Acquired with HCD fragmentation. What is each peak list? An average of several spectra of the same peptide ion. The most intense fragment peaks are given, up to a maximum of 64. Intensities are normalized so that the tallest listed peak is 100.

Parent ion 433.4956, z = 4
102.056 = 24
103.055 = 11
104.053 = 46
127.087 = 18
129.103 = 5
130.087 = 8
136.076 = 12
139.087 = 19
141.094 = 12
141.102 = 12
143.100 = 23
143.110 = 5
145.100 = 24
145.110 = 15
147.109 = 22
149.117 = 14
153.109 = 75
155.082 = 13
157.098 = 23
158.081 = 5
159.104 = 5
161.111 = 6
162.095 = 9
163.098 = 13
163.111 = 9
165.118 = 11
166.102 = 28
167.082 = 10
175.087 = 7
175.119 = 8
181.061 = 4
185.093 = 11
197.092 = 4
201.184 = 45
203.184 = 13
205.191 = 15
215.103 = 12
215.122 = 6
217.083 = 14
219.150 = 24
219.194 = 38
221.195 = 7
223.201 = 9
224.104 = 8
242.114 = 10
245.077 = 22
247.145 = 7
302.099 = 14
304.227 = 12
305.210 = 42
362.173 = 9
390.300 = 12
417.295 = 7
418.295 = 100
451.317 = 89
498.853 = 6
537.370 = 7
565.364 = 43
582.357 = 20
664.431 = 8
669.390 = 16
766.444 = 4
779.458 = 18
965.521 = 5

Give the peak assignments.
451.317 = y1+; 582.357 = y2+; 669.390 = y3+; 766.444 = y4+; 418.295 = b1+; 565.364 = b2+; 664.431 = b3+; 779.458 = b4+; 965.521 = b6+; 390.300 = a1+; 537.370 = a2+; 224.104 = int. GPS-H2O; 242.114 = int. GPS; 302.099 = int. DEG; 362.173 = int. FVD; 102.056 = immonium E; 104.053 = immonium M; 305.210 = intact tag

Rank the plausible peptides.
{"(+304.21)-IFVDEGPSMK(+304.21)": 0.99}